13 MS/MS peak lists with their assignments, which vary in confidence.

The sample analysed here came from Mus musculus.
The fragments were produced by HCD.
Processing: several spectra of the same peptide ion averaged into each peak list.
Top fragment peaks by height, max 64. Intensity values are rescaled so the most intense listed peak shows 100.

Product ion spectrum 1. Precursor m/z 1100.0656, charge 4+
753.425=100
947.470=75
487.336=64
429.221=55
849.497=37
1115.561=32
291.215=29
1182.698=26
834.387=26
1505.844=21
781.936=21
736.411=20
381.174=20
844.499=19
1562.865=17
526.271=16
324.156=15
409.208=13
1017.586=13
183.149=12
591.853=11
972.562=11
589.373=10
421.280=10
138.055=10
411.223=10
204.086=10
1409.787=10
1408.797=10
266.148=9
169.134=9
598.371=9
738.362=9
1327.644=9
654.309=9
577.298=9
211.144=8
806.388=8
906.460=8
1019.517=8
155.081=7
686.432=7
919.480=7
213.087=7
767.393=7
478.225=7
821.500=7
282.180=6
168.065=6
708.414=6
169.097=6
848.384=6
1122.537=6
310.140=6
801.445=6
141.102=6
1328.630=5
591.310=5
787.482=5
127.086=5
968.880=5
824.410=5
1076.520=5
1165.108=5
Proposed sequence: (itraq4)-ASGS(ph)PPLLPAPDPVSLESEPIAEDGALGPPEPIQGTAQPVK(itraq4)
Estimated confidence: very likely, 85%
Lower-ranked matches: (itraq4)-AS(ph)GSPPLLPAPDPVSLESEPIAEDGALGPPEPIQGTAQPVK(itraq4) (long shot, 5%)
Calculated mass: 4396.2335 Da | Source protein: Tether containing UBX domain for GLUT4 (Aspscr1, Q8VBT9) | Protein positions: 493-533 | Taxon: Mus musculus | Residues the ladder does not order: A1-L7, P9-A10, P11-D12, P13-L27, P30-E31, P32-I33, A37-Q38, P39-V40
Peak assignments (best match):
| m/z | ion |
|---|---|
| 127.086 | int. GP-CO |
| 141.102 | int. PA-CO |
| 155.081 | int. GP |
| 169.097 | int. PA |
| 183.149 | int. PL-CO |
| 211.144 | int. PL |
| 213.087 | int. PD |
| 266.148 | int. PAP |
| 282.180 | int. LPA |
| 291.215 | y1+ |
| 310.140 | int. PDP |
| 324.156 | int. PPE |
| 381.174 | int. PAPD |
| 409.208 | int. PDPV |
| 411.223 | int. EPIA |
| 421.280 | int. PPLL |
| 429.221 | b4-H3PO4+ |
| 478.225 | int. PAPDP |
| 487.336 | y3+ |
| 526.271 | b5-H3PO4+ |
| 577.298 | int. PAPDPV |
| 589.373 | int. PPLLPA |
| 591.853 | y10++ |
| 598.371 | y4-NH3+ |
| 686.432 | y5+ |
| 736.411 | b7-H3PO4+ |
| 753.425 | y13++ |
| 781.936 | y14++ |
| 787.482 | y6+ |
| 806.388 | a7+ |
| 834.387 | b7+ |
| 844.499 | y7+ |
| 849.497 | b8-H3PO4+ |
| 919.480 | a8+ |
| 947.470 | b8+ |
| 972.562 | y8+ |
| 1017.586 | b10-H3PO4+ |
| 1115.561 | b10+ |
| 1182.698 | y10+ |
| 1327.644 | b12+ |
| 1328.630 | b12+ isotope |
| 1408.797 | y12+ |
| 1409.787 | y12+ isotope |
| 1505.844 | y13+ |
| 1562.865 | y14+ |

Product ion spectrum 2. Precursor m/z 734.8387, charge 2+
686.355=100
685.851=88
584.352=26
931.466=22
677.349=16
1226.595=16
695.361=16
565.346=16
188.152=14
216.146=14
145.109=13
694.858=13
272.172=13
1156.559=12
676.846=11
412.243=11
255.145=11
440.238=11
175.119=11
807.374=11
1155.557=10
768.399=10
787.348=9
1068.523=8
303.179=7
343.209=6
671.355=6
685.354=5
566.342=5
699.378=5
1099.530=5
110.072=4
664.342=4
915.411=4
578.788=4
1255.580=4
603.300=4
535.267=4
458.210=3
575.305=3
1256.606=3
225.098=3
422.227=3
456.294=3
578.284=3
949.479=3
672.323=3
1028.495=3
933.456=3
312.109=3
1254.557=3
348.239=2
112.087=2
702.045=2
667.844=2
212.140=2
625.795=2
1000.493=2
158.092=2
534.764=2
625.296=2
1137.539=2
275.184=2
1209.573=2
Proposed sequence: (itraq4)-ASHYS(ph)DQLAPR
Estimated confidence: near certain, 99%
Calculated mass: 1467.6629 Da | Source protein: Protein transport protein Sec16A (Sec16a, E9QAT4) | Protein positions: 1241-1251 | Taxon: Mus musculus | Residues the ladder does not order: none
Peak assignments:
| m/z | ion |
|---|---|
| 110.072 | immonium H |
| 112.087 | immonium R-NH3 |
| 145.109 | cleaved tag |
| 158.092 | y1-NH3+ |
| 175.119 | y1+ |
| 188.152 | a1+ |
| 216.146 | b1+ |
| 225.098 | int. SH |
| 255.145 | y2-NH3+ |
| 272.172 | y2+ |
| 275.184 | a2+ |
| 303.179 | b2+ |
| 343.209 | y3+ |
| 412.243 | a3+ |
| 422.227 | b3-H2O+ |
| 440.238 | b3+ |
| 456.294 | y4+ |
| 458.210 | b7-H3PO4++ |
| 534.764 | y9-H3PO4++ |
| 575.305 | a4+ |
| 578.284 | y10-H3PO4++ |
| 578.788 | y10-H3PO4++ isotope |
| 584.352 | y5+ |
| 603.300 | b4+ |
| 672.323 | b5-H3PO4+ |
| 685.851 | parent-H3PO4++ |
| 686.355 | parent-H3PO4++ isotope |
| 699.378 | y6+ |
| 768.399 | y7-H3PO4+ |
| 787.348 | b6-H3PO4+ |
| 915.411 | b7-H3PO4+ |
| 931.466 | y8-H3PO4+ |
| 1028.495 | b8-H3PO4+ |
| 1068.523 | y9-H3PO4+ |
| 1099.530 | b9-H3PO4+ |
| 1155.557 | y10-H3PO4+ |
| 1156.559 | y10-H3PO4+ isotope |

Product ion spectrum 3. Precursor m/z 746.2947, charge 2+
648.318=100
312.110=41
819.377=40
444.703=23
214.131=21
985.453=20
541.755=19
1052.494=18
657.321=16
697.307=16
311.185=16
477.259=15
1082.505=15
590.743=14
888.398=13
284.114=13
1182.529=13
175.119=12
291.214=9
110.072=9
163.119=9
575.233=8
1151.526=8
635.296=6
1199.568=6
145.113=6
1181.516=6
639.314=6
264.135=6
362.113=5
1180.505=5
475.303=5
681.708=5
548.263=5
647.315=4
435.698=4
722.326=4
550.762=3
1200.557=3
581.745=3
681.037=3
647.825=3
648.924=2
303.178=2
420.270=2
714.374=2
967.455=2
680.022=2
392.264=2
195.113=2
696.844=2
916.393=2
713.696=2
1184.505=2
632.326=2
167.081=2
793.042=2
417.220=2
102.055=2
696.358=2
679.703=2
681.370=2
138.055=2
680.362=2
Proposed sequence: (itraq4)-S(ph)PPS(ph)PSSMNQR
Estimated confidence: near certain, 99%
Calculated mass: 1490.5748 Da | Source protein: Interferon regulatory factor 2-binding protein 2 (Irf2bp2, E9Q1P8) | Protein positions: 440-450 | Taxon: Mus musculus | Residues the ladder does not order: P2-S4
Peak assignments:
| m/z | ion |
|---|---|
| 145.113 | cleaved tag |
| 175.119 | y1+ |
| 195.113 | int. PP |
| 284.114 | a1+ |
| 303.178 | y2+ |
| 311.185 | b2-H3PO4+ |
| 312.110 | b1+ |
| 362.113 | int. PPS(ph) |
| 417.220 | y3+ |
| 444.703 | y8-H3PO4++ |
| 541.755 | y10-H3PO4++ |
| 548.263 | y4+ |
| 575.233 | b4-H3PO4+ |
| 581.745 | y10-H2O++ |
| 590.743 | y10++ |
| 635.296 | y5+ |
| 697.307 | parent-H3PO4++ |
| 722.326 | y6+ |
| 819.377 | y7+ |
| 888.398 | y8-H3PO4+ |
| 985.453 | y9-H3PO4+ |
| 1082.505 | y10-H3PO4+ |

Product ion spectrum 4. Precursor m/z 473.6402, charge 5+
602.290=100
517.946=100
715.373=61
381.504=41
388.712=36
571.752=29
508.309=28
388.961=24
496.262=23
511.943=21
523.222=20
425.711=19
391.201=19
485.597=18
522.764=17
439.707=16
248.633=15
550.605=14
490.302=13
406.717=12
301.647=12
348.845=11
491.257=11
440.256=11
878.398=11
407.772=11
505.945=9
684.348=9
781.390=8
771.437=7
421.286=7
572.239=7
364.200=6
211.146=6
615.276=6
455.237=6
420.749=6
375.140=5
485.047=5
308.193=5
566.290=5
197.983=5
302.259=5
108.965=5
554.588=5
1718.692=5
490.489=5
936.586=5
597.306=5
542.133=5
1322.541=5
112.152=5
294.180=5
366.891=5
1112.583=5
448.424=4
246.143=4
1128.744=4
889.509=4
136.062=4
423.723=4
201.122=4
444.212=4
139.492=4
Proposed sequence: (itraq4)-AEEQLPPLLSPPS(ph)PSTPHSR
Estimated confidence: near certain, 99%
Calculated mass: 2363.1644 Da | Source protein: Myosin phosphatase Rho-interacting protein (Mprip, P97434) | Protein positions: 280-299 | Taxon: Mus musculus | Residues the ladder does not order: A1-Q4, P6-S10, P12-S13, P17-R20
Peak assignments:
| m/z | ion |
|---|---|
| 201.122 | int. LS |
| 211.146 | int. LP |
| 248.633 | y4++ |
| 308.193 | int. LPP |
| 381.504 | y10+++ |
| 391.201 | y7++ |
| 421.286 | int. LPPL |
| 425.711 | y8-H3PO4++ |
| 496.262 | y4+ |
| 508.309 | int. PPLLS |
| 522.764 | y10-H3PO4++ |
| 523.222 | y9++ |
| 550.605 | y15+++ |
| 571.752 | y10++ |
| 597.306 | y5+ |
| 602.290 | b4+ |
| 684.348 | y6+ |
| 715.373 | b5+ |
| 781.390 | y7+ |

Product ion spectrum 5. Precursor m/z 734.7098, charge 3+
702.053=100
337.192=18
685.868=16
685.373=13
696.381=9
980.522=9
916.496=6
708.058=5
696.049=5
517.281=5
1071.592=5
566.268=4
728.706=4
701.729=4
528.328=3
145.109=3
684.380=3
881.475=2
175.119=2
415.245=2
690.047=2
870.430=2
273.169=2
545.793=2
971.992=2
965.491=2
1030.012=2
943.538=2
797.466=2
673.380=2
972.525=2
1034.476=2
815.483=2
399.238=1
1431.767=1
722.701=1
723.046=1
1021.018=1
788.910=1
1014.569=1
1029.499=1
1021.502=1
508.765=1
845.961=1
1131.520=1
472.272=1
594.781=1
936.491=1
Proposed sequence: (itraq4)-QAALSSLQAGPPPS(ph)PSTGRR
Estimated confidence: near certain, 98%
Calculated mass: 2201.1076 Da | Source protein: Exocyst complex component 3-like protein (Exoc3l1, Q8BI71) | Protein positions: 697-716 | Taxon: Mus musculus | Residues the ladder does not order: S5-L7, P12-S14, P15-R19
Peak assignments:
| m/z | ion |
|---|---|
| 145.109 | cleaved tag |
| 175.119 | y1+ |
| 273.169 | b1+ |
| 337.192 | y6++ |
| 415.245 | b3+ |
| 472.272 | y4-NH3+ |
| 517.281 | y10-H3PO4++ |
| 528.328 | b4+ |
| 545.793 | y11-H3PO4++ |
| 566.268 | y10++ |
| 594.781 | y11++ |
| 673.380 | y6+ |
| 684.380 | b6-H2O+ |
| 685.373 | b6-NH3+ |
| 702.053 | parent-H3PO4+++ |
| 728.706 | parent-H2O+++ |
| 788.910 | y16-H3PO4++ |
| 797.466 | b7-H2O+ |
| 815.483 | b7+ |
| 916.496 | y19-H3PO4++ |
| 936.491 | y9-H3PO4+ |
| 943.538 | b8+ |
| 965.491 | y19++ |
| 1014.569 | b9+ |
| 1034.476 | y9+ |
| 1071.592 | b10+ |
| 1131.520 | y10+ |
| 1431.767 | b14-H3PO4+ |

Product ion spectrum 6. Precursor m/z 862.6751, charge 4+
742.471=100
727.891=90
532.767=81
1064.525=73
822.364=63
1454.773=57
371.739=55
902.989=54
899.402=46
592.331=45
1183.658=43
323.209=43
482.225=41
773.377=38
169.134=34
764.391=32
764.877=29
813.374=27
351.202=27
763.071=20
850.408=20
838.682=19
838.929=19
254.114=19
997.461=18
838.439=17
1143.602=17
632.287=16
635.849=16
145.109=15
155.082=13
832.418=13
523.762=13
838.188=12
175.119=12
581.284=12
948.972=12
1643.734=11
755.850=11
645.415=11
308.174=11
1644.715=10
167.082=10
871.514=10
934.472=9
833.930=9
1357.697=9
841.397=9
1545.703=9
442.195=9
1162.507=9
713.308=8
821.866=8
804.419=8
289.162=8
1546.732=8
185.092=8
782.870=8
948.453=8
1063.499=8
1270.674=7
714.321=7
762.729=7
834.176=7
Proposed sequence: (itraq4)-YGGS(ph)VGSRSSPPATDPGPVPSSPSQEPPTK(itraq4)R
Estimated confidence: likely, 80%
Lower-ranked matches: (itraq4)-YGGSVGSRSS(ph)PPATDPGPVPSSPSQEPPTK(itraq4)R (long shot, 10%); (itraq4)-YGGSVGS(ph)RSSPPATDPGPVPSSPSQEPPTK(itraq4)R (long shot, 5%)
Source protein: UBX domain-containing protein 1 (Ubxn1, Q922Y1) | Protein positions: 179-209 | Taxon: Mus musculus
Peak assignments (best match):
| m/z | ion |
|---|---|
| 145.109 | cleaved tag |
| 155.082 | int. PG |
| 167.082 | int. SP-H2O |
| 175.119 | y1+ |
| 185.092 | int. SP |
| 308.174 | b1+ |
| 323.209 | y4++ |
| 351.202 | int. PGPV |
| 371.739 | y5++ |
| 442.195 | int. PSQE |
| 482.225 | int. PPATD |
| 532.767 | b10-H3PO4++ |
| 592.331 | y9++ |
| 635.849 | y10++ |
| 645.415 | y4+ |
| 714.321 | b13++ |
| 727.891 | y12++ |
| 742.471 | y5+ |
| 755.850 | b14-H2O++ |
| 762.729 | y21+++ |
| 773.377 | b15-H3PO4++ |
| 822.364 | b15++ |
| 838.188 | parent-H3PO4++++ |
| 838.439 | parent-H3PO4++++ isotope |
| 838.682 | parent-H3PO4++++ 2nd isotope |
| 838.929 | parent-H3PO4++++ 3rd isotope |
| 850.408 | b17-H3PO4++ |
| 871.514 | y6+ |
| 899.402 | b17++ |
| 902.989 | y16++ |
| 997.461 | b19++ |
| 1064.525 | b10-H3PO4+ |
| 1143.602 | y21++ |
| 1162.507 | b10+ |
| 1183.658 | y9+ |
| 1270.674 | y10+ |
| 1454.773 | y12+ |
| 1643.734 | b15+ |
| 1644.715 | b15+ isotope |

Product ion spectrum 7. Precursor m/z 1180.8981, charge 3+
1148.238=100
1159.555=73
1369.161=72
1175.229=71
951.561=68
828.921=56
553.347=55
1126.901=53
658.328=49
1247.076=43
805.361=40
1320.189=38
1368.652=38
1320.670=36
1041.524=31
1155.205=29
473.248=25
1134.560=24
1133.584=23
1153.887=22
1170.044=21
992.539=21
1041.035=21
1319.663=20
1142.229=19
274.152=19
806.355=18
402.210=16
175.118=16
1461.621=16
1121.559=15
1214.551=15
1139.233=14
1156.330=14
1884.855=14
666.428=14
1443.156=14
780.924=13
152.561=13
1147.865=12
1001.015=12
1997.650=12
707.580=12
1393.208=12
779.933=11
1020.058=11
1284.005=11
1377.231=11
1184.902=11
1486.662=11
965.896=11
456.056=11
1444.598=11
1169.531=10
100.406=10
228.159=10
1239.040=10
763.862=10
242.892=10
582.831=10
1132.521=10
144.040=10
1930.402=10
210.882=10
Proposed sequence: (itraq4)-EQAGQM(ox)PETAAGEPTPEPPRTSS(ph)PTSLPPLAR
Estimated confidence: likely, 70%
Lower-ranked matches: (itraq4)-EQAGQM(ox)PETAAGEPTPEPPRTS(ph)SPTSLPPLAR (long shot, 10%); (itraq4)-EQAGQM(ox)PETAAGEPTPEPPRT(ph)SSPTSLPPLAR (long shot, 5%)
Source protein: Eukaryotic translation initiation factor 4 gamma 3 (Eif4g3, Q80XI3) | Protein positions: 245-276 | Taxon: Mus musculus
Peak assignments (best match):
| m/z | ion |
|---|---|
| 175.118 | y1+ |
| 274.152 | b1+ |
| 402.210 | b2+ |
| 473.248 | b3+ |
| 553.347 | y5+ |
| 658.328 | b5+ |
| 666.428 | y6+ |
| 779.933 | y15-H3PO4++ |
| 805.361 | b6+ |
| 806.355 | b6+ isotope |
| 828.921 | y15++ |
| 951.561 | y9+ |
| 1041.035 | y19++ |
| 1041.524 | y19++ isotope |
| 1132.521 | b9+ |
| 1148.238 | parent-H3PO4+++ |
| 1159.555 | b21-H2O++ |
| 1175.229 | parent-NH3+++ |
| 1247.076 | y24-NH3++ |
| 1319.663 | y26-H3PO4++ |
| 1368.652 | y26++ |
| 1369.161 | y26++ isotope |
| 1393.208 | y27-H3PO4++ |
| 1884.855 | b17+ |

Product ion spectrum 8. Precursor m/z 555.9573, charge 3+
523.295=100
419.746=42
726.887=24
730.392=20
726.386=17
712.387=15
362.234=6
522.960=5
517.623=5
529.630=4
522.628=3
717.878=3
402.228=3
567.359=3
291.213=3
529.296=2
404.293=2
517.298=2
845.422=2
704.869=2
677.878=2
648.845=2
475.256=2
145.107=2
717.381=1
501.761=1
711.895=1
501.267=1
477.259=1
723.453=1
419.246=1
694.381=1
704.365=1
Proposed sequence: (itraq4)-S(ph)K(itraq4)EDDRYLK(itraq4)
Estimated confidence: near certain, 99%
Calculated mass: 1664.8500 Da | Source protein: Osteopontin (Spp1, P10923) | Protein positions: 271-279 | Taxon: Mus musculus | Residues the ladder does not order: K2-E3
Peak assignments:
| m/z | ion |
|---|---|
| 145.107 | cleaved tag |
| 291.213 | y1+ |
| 362.234 | y4++ |
| 404.293 | y2+ |
| 419.746 | y5++ |
| 477.259 | y6++ |
| 501.267 | b6-H3PO4++ |
| 501.761 | b6-H3PO4++ isotope |
| 523.295 | parent-H3PO4+++ |
| 567.359 | y3+ |
| 677.878 | y8++ |
| 723.453 | y4+ |
| 730.392 | b4-H3PO4+ |
| 845.422 | b5-H3PO4+ |

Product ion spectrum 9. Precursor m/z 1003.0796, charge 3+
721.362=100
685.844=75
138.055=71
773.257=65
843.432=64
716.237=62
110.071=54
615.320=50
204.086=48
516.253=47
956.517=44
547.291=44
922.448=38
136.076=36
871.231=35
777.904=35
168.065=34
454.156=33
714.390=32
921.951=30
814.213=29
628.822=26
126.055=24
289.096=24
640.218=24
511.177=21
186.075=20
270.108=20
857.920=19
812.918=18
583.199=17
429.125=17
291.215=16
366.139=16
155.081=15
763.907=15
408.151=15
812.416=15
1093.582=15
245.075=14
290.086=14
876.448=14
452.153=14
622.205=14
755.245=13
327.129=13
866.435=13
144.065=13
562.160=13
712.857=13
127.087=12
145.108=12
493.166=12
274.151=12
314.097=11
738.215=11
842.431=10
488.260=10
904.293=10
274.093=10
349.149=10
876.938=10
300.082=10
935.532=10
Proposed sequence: (itraq4)-ENQVVELHYNAIC(cam)QYMGPGDS(ph)DED
Estimated confidence: near certain, 98%
Calculated mass: 3006.2171 Da | Source protein: G-patch domain and KOW motifs-containing protein (Gpkow, Q56A08) | Protein positions: 465-488 | Taxon: Mus musculus | Residues the ladder does not order: N2-Q3, Y15-M16, P18-D24
Peak assignments:
| m/z | ion |
|---|---|
| 110.071 | immonium H |
| 127.087 | int. GP-CO |
| 136.076 | immonium Y |
| 145.108 | cleaved tag |
| 155.081 | int. GP |
| 245.075 | y2-H2O+ |
| 270.108 | int. PGD |
| 274.151 | b1+ |
| 289.096 | int. C(cam)Q |
| 327.129 | int. GPGD |
| 349.149 | int. YNA |
| 452.153 | int. C(cam)QY |
| 488.260 | a3+ |
| 516.253 | b3+ |
| 547.291 | b8++ |
| 562.160 | y5-H3PO4+ |
| 583.199 | int. C(cam)QYM |
| 615.320 | b4+ |
| 628.822 | b9++ |
| 685.844 | b10++ |
| 714.390 | b5+ |
| 716.237 | y7-H3PO4+ |
| 721.362 | b11++ |
| 773.257 | y8-H3PO4+ |
| 777.904 | b12++ |
| 814.213 | y7+ |
| 843.432 | b6+ |
| 857.920 | b13++ |
| 871.231 | y8+ |
| 904.293 | y9-H3PO4+ |
| 921.951 | b14++ |
| 922.448 | b14++ isotope |
| 956.517 | b7+ |
| 1093.582 | b8+ |

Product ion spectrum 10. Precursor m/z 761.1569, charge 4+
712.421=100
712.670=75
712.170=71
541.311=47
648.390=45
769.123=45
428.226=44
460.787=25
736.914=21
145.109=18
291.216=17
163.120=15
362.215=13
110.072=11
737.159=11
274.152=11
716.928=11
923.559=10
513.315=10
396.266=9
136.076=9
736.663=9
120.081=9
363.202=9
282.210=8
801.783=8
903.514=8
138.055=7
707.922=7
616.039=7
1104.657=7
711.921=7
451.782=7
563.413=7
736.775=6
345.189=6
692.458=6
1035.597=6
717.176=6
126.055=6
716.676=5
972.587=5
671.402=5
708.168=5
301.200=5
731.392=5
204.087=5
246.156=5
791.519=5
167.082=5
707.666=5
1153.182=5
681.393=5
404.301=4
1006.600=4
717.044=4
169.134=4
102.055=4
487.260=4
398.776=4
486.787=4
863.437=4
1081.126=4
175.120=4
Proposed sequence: (itraq4)-EAT(ph)LPPVS(ph)PPK(itraq4)AALSVDEVEK(itraq4)K(itraq4)
Estimated confidence: very likely, 95%
Calculated mass: 3040.5986 Da | Source protein: Eukaryotic translation initiation factor 4 gamma 1 (Eif4g1, Q6NZJ6) | Protein positions: 1224-1245 | Taxon: Mus musculus | Residues the ladder does not order: T3-L4, P5-S8, P10-V16
Peak assignments:
| m/z | ion |
|---|---|
| 102.055 | immonium E |
| 145.109 | cleaved tag |
| 246.156 | a1+ |
| 274.152 | b1+ |
| 282.210 | y2++ |
| 291.216 | y1+ |
| 345.189 | b2+ |
| 396.266 | y4++ |
| 428.226 | b3-H3PO4+ |
| 451.782 | y5-H2O++ |
| 460.787 | y5++ |
| 541.311 | b4-H3PO4+ |
| 563.413 | y2+ |
| 616.039 | y13+++ |
| 648.390 | y14+++ |
| 692.458 | y3+ |
| 736.663 | parent-H3PO4++++ |
| 736.914 | parent-H3PO4++++ isotope |
| 737.159 | parent-H3PO4++++ 2nd isotope |
| 791.519 | y4+ |
| 801.783 | y18+++ |
| 923.559 | y13++ |
| 1006.600 | y15-H3PO4++ |
| 1035.597 | y6+ |
| 1104.657 | y17-H3PO4++ |
| 1153.182 | y18-H3PO4++ |

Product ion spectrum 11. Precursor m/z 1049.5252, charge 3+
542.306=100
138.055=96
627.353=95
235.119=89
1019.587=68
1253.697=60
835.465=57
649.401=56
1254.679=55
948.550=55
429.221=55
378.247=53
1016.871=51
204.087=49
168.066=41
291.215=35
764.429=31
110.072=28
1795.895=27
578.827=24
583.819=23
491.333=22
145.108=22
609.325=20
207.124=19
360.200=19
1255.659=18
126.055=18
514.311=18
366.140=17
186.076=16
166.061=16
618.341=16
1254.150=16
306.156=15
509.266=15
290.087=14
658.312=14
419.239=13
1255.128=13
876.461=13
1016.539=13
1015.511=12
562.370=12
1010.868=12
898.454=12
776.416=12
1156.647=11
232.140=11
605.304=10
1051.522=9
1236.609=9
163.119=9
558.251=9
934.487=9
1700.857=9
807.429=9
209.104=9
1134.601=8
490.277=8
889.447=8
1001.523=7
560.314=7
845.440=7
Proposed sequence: (itraq4)-SQS(ph)LPHSATVTLSGTSDPHALADSALSK(itraq4)
Estimated confidence: very likely, 90%
Calculated mass: 3145.5536 Da | Source protein: TBC1 domain family member 22A (Tbc1d22a, Q8R5A6) | Protein positions: 164-191 | Taxon: Mus musculus | Residues the ladder does not order: S3-L4, P5-L12, S13-D17
Peak assignments:
| m/z | ion |
|---|---|
| 110.072 | immonium H |
| 145.108 | cleaved tag |
| 207.124 | int. PH-CO |
| 209.104 | int. HA |
| 232.140 | b1+ |
| 235.119 | int. PH |
| 291.215 | y1+ |
| 306.156 | int. PHA |
| 360.200 | b2+ |
| 378.247 | y2+ |
| 419.239 | int. PHAL |
| 429.221 | b3-H3PO4+ |
| 490.277 | int. PHALA |
| 491.333 | y3+ |
| 542.306 | b4-H3PO4+ |
| 558.251 | b9-H2O++ |
| 562.370 | y4+ |
| 578.827 | y10++ |
| 605.304 | int. PHALAD |
| 627.353 | y11++ |
| 649.401 | y5+ |
| 658.312 | b11-H2O++ |
| 764.429 | y6+ |
| 776.416 | b6-H3PO4+ |
| 835.465 | y7+ |
| 898.454 | b17-H3PO4++ |
| 934.487 | b8-H3PO4+ |
| 948.550 | y8+ |
| 1015.511 | b19-H3PO4++ |
| 1016.871 | parent-H3PO4+++ |
| 1019.587 | y9+ |
| 1134.601 | b10-H3PO4+ |
| 1156.647 | y10+ |
| 1253.697 | y11+ |
| 1254.150 | y24++ |
| 1700.857 | y16+ |
| 1795.895 | b17-H3PO4+ |

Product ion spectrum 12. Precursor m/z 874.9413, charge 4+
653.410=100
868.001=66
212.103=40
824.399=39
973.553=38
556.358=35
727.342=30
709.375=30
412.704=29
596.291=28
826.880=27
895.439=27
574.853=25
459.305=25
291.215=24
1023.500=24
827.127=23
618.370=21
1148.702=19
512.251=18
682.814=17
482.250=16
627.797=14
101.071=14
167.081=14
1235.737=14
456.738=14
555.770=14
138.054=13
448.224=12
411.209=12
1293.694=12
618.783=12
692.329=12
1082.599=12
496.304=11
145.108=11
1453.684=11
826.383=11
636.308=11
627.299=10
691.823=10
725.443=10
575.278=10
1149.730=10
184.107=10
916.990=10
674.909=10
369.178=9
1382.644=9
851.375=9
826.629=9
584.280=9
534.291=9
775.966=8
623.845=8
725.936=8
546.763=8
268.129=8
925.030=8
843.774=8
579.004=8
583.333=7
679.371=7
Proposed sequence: (itraq4)-EHANIDAQSGSQAPNPSTTISPGK(itraq4)S(ph)PPPAK(itraq4)
Estimated confidence: near certain, 99%
Calculated mass: 3495.7361 Da | Source protein: NAD-dependent protein deacetylase sirtuin-2 (Sirt2, Q8VDQ8) | Protein positions: 348-377 | Taxon: Mus musculus | Residues the ladder does not order: E1-H2, P14-N15, P16-S21, P22-S25, P28-A29
Peak assignments:
| m/z | ion |
|---|---|
| 101.071 | immonium Q |
| 145.108 | cleaved tag |
| 184.107 | int. PN-CO |
| 212.103 | int. PN |
| 291.215 | y1+ |
| 411.209 | b2+ |
| 412.704 | b6++ |
| 448.224 | b7++ |
| 459.305 | y3+ |
| 482.250 | b3+ |
| 512.251 | b8++ |
| 546.763 | b9-H2O++ |
| 555.770 | b9++ |
| 556.358 | y4+ |
| 574.853 | y9-H3PO4++ |
| 575.278 | b10-H2O++ |
| 584.280 | b10++ |
| 596.291 | b4+ |
| 618.370 | y10-H3PO4++ |
| 623.845 | y9++ |
| 627.797 | b11++ |
| 653.410 | y5+ |
| 674.909 | y11-H3PO4++ |
| 682.814 | b12-H2O++ |
| 691.823 | b12++ |
| 692.329 | b12++ isotope |
| 709.375 | b5+ |
| 725.443 | y12-H3PO4++ |
| 725.936 | y12-H3PO4++ isotope |
| 727.342 | b13++ |
| 775.966 | y13-H3PO4++ |
| 824.399 | b6+ |
| 868.001 | y15-H3PO4++ |
| 895.439 | b7+ |
| 916.990 | y15++ |
| 925.030 | y16-H3PO4++ |
| 973.553 | y17-H3PO4++ |
| 1023.500 | b8+ |
| 1148.702 | y9-H3PO4+ |
| 1235.737 | y10-H3PO4+ |
| 1382.644 | b12+ |
| 1453.684 | b13+ |

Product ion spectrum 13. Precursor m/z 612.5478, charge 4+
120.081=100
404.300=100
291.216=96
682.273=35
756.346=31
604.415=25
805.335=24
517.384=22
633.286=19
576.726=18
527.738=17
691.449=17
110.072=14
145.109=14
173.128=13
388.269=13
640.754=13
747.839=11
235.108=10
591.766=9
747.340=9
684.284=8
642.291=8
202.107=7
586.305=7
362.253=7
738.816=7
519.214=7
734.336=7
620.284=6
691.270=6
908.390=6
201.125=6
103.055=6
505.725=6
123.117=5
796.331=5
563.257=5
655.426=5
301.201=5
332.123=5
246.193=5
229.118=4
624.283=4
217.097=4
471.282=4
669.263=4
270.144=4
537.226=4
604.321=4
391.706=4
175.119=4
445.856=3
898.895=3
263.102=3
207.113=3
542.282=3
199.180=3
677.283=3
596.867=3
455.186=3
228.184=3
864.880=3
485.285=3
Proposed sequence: (itraq4)-RTSDS(ph)HEDAGTLDFSSLLK(itraq4)
Estimated confidence: toss-up, 60%
Lower-ranked matches: (itraq4)-RTS(ph)DSHEDAGTLDFSSLLK(itraq4) (long shot, 25%); (itraq4)-RT(ph)SDSHEDAGTLDFSSLLK(itraq4) (long shot, 15%)
Peak assignments (best match):
| m/z | ion |
|---|---|
| 110.072 | immonium H |
| 120.081 | immonium F |
| 145.109 | cleaved tag |
| 173.128 | int. SL-CO |
| 201.125 | int. SL |
| 207.113 | int. FS-CO |
| 217.097 | int. FS-H2O |
| 229.118 | int. LD |
| 235.108 | int. FS |
| 263.102 | int. DF |
| 291.216 | y1+ |
| 404.300 | y2+ |
| 471.282 | b3-H2O+ |
| 517.384 | y3+ |
| 519.214 | b7++ |
| 527.738 | b8-H3PO4++ |
| 537.226 | b13+++ |
| 563.257 | b9-H3PO4++ |
| 576.726 | b8++ |
| 586.305 | b4-H2O+ |
| 591.766 | b10-H3PO4++ |
| 604.321 | b4+ |
| 604.415 | y4+ |
| 640.754 | b10++ |
| 642.291 | b11-H3PO4++ |
| 682.273 | b11-H2O++ |
| 691.449 | y5+ |
| 738.816 | b12-H2O++ |
| 756.346 | b13-H3PO4++ |
| 796.331 | b13-H2O++ |
| 805.335 | b13++ |